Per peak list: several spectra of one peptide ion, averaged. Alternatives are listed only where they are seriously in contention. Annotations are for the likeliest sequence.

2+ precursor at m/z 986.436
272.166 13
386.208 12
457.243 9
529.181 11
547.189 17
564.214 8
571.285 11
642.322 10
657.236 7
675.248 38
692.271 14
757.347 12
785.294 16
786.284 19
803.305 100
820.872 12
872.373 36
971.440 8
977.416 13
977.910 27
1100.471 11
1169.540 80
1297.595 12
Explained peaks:
mz,ion
272.17,y2
386.21,y3
457.24,y4
571.29,y5
642.32,y6
757.35,y7
872.37,y8
971.44,y9
1169.54,y11
1297.60,y12
820.87,y15++
547.19,b5
675.25,b6
803.31,b7
1100.47,b10
529.18,b5-H2O
657.24,b6-H2O
785.29,b7-H2O
786.28,b7-NH3
977.42,p-H2O++
977.91,p-NH3++
Peptide: DSESQQQPTVDDANANPR (0.99)
Calculated monoisotopic mass: 1970.8566 Da
Backbone bonds with an ion: 12 of 17
Residues the ladder does not order: D1-E3, S4-Q5, P8-T9, P17-R18

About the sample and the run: Sample source (organism): Zea mays. The technique used to fragment the peptides was CID.